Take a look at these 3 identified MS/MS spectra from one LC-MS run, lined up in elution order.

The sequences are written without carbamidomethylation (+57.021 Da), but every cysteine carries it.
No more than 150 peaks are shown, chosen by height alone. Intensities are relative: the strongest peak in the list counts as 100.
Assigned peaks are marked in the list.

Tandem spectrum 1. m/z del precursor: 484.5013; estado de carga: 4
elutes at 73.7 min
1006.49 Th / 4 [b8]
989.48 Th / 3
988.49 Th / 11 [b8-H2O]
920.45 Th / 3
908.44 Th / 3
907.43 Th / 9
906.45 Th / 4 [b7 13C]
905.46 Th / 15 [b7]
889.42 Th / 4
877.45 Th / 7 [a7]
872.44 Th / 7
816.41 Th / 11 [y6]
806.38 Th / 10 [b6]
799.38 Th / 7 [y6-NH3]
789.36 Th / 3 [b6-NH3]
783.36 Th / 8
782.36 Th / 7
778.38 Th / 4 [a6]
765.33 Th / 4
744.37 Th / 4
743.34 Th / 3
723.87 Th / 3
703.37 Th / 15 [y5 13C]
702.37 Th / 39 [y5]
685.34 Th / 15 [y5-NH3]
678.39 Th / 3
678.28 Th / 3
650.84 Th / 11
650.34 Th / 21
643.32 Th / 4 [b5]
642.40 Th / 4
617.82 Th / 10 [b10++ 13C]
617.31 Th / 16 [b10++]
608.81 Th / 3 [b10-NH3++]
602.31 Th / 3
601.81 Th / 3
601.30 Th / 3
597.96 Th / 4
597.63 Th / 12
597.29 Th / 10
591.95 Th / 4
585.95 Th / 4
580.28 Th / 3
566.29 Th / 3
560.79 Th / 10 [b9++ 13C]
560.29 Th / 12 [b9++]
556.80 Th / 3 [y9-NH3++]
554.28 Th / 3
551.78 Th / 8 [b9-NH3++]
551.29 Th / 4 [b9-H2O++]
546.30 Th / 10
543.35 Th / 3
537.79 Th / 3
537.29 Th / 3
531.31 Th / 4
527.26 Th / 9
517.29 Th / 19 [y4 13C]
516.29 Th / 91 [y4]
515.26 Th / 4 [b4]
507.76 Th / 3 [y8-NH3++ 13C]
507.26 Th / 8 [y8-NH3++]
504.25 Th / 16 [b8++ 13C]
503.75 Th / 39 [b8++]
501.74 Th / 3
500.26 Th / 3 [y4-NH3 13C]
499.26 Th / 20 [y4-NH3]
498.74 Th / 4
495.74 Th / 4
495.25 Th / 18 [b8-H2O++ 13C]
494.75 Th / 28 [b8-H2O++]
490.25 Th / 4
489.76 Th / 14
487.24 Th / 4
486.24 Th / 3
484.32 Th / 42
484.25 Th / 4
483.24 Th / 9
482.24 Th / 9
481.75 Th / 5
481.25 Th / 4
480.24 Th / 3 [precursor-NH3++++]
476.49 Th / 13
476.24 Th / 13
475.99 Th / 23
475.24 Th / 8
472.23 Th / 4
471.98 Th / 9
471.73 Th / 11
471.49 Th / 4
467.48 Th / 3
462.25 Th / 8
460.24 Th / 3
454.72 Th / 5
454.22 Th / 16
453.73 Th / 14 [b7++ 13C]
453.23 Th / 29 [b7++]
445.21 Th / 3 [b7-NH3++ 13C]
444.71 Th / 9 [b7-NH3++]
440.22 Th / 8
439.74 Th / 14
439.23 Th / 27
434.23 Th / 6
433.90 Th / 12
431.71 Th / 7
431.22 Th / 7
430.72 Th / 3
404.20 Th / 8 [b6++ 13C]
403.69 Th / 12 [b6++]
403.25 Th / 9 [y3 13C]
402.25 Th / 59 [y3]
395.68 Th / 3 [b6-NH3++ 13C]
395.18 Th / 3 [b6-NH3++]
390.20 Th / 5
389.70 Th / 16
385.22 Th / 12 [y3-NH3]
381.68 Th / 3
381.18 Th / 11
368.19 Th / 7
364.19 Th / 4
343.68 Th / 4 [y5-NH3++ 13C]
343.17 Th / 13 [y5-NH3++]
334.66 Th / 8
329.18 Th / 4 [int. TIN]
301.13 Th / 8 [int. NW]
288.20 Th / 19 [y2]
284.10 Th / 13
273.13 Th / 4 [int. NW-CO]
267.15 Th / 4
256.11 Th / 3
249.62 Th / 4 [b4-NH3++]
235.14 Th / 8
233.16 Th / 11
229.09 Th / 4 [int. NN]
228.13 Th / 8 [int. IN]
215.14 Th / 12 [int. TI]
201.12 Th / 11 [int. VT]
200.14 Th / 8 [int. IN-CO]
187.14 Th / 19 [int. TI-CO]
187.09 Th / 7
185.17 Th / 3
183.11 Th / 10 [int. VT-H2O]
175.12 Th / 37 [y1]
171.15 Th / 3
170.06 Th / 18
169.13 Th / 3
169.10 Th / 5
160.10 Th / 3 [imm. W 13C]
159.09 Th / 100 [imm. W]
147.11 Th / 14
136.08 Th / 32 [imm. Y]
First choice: KDRDQYVTINWNNIR (0.99)

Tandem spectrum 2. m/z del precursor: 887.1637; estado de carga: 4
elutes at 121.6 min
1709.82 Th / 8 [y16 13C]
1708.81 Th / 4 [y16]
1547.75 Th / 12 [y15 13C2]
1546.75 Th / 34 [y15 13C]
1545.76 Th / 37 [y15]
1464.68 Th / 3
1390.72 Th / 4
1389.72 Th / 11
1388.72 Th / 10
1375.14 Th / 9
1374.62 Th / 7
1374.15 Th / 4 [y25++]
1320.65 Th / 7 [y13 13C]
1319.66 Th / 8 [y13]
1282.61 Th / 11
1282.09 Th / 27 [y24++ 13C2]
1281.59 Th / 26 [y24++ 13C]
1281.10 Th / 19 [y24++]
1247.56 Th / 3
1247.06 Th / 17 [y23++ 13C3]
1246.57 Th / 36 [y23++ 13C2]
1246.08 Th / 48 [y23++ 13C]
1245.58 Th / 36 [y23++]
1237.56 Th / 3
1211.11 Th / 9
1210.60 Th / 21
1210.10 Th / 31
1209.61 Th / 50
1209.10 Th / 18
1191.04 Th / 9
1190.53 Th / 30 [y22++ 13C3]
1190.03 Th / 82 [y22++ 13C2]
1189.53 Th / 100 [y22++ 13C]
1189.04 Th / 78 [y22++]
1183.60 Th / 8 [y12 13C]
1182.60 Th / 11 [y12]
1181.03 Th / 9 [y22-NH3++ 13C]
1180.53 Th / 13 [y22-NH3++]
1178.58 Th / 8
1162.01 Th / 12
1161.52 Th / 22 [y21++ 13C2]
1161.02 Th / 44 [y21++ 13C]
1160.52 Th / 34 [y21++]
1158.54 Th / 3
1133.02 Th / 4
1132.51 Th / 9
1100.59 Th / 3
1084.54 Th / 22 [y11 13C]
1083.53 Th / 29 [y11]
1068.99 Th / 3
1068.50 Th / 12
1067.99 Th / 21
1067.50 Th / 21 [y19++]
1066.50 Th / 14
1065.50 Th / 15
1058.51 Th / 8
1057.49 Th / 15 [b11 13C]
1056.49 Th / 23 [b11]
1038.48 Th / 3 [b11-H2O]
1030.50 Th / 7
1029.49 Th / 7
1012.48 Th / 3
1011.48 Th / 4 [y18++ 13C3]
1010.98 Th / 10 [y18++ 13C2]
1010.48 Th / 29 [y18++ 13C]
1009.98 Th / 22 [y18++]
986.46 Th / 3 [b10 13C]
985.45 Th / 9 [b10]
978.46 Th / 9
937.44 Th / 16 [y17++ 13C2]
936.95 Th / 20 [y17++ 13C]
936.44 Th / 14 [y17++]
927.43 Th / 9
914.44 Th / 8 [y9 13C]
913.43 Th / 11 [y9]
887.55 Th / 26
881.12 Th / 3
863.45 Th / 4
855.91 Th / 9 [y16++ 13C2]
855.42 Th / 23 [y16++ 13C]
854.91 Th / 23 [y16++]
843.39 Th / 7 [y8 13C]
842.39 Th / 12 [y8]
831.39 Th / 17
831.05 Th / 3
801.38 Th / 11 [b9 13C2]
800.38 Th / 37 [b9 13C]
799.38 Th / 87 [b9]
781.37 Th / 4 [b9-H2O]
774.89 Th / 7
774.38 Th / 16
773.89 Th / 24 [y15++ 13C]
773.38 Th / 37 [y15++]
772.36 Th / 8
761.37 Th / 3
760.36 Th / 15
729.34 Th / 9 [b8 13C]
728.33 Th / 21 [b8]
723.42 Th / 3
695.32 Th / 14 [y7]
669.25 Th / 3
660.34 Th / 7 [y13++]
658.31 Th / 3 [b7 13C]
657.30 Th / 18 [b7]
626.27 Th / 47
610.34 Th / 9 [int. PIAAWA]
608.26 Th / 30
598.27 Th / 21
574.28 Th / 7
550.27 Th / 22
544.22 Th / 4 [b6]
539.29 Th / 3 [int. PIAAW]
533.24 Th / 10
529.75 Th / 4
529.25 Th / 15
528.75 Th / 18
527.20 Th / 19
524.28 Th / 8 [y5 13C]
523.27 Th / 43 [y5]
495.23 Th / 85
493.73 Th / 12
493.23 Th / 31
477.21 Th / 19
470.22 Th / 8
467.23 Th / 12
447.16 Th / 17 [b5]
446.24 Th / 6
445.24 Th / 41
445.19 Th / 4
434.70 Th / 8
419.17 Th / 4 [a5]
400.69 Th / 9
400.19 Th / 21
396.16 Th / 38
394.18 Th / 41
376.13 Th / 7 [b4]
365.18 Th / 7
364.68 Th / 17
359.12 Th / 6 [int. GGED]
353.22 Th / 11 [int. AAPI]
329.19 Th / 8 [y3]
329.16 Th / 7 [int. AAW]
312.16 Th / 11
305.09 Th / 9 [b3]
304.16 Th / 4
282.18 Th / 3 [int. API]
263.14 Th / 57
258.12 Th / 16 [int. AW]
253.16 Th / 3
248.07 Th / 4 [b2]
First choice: CSGAAPIAAWAIGGEDFYYPEHVGLAFGDGHGPR (0.99)

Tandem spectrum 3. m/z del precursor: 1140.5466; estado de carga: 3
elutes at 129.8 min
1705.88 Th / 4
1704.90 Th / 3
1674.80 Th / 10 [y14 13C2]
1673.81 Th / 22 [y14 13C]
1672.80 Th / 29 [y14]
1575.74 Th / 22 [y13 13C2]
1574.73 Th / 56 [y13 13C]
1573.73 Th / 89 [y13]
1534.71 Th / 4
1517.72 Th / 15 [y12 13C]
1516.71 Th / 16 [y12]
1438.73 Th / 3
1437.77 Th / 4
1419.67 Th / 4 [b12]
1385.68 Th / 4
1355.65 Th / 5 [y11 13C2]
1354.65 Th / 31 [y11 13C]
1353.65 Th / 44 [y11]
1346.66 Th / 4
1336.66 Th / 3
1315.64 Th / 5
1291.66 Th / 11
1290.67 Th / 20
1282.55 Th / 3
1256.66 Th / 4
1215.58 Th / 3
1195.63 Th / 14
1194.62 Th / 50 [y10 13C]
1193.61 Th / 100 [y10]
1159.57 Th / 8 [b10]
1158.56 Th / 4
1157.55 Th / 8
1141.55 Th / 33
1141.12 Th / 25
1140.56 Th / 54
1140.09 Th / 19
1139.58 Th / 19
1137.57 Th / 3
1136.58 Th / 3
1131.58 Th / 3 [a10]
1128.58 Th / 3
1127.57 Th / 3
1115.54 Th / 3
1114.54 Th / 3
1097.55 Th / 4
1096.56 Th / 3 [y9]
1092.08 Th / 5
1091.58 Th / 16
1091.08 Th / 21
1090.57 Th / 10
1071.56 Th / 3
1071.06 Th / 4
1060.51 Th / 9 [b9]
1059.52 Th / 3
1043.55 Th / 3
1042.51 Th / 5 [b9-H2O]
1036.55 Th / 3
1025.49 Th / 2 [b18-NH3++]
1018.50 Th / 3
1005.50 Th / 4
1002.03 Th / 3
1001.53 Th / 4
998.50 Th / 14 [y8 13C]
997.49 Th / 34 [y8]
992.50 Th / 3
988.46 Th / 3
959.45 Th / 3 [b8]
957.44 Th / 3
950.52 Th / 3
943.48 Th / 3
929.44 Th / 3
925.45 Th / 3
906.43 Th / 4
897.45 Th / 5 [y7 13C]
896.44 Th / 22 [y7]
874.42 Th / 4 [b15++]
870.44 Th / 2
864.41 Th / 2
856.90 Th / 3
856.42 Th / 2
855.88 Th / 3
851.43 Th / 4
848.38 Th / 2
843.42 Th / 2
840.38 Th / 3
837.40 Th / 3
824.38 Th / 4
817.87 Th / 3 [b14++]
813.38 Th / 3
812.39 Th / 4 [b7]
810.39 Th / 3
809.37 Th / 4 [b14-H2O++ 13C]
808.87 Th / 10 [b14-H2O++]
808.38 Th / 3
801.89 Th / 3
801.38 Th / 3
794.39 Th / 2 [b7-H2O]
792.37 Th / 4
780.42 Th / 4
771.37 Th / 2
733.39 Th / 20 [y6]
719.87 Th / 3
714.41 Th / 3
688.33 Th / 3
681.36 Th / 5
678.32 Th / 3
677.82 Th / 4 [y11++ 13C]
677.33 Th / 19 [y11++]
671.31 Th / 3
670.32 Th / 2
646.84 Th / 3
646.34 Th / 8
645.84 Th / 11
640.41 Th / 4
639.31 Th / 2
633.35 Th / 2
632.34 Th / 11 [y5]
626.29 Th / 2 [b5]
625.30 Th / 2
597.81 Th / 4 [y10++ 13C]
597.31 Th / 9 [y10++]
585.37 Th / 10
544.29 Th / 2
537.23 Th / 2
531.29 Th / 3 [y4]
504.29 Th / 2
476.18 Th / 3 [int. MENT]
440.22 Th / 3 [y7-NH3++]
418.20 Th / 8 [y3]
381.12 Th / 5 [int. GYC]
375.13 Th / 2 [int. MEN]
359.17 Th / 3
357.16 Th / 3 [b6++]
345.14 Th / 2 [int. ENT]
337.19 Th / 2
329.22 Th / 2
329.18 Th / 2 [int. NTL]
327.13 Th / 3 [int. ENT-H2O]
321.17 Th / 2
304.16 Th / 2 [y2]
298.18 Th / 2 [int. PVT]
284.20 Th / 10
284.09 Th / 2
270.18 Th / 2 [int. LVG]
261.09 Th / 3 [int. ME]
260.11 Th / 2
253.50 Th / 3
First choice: TKH[Oxidation]ENSVFTVMENTLVGYCPVTYTTLNER (0.99)

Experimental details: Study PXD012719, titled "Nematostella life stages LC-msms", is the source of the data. Sampled organism(s): Nematostella vectensis. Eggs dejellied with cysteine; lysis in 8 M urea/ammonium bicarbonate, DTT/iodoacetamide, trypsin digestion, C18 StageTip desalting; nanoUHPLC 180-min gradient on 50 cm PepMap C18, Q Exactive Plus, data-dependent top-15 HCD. Protein cleavage by trypsin. Precursors were fragmented using HCD.